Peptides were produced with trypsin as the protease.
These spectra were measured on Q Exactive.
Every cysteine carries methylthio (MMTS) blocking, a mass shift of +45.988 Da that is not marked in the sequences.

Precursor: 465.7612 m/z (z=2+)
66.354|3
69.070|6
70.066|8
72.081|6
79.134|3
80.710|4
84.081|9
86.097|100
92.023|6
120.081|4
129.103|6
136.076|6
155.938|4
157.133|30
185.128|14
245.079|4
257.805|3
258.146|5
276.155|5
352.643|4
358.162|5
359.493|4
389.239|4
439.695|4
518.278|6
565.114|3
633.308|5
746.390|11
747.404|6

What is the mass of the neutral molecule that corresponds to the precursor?
929.508 Da, where the mass equals 2 times (m/z − 1.00728).

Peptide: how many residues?
The peptide has 8 residues.

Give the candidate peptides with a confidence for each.
IAIDELEK, very high

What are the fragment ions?
K-NH3 immonium (84.081) | L/I immonium (86.097) | y1-H2O (129.103) | a2 (157.133) | b2 (185.128) | y2-H2O (258.146) | y2 (276.155) | int IDE (358.162) | y3 (389.239) | y4 (518.278) | y5 (633.308) | y6 (746.390)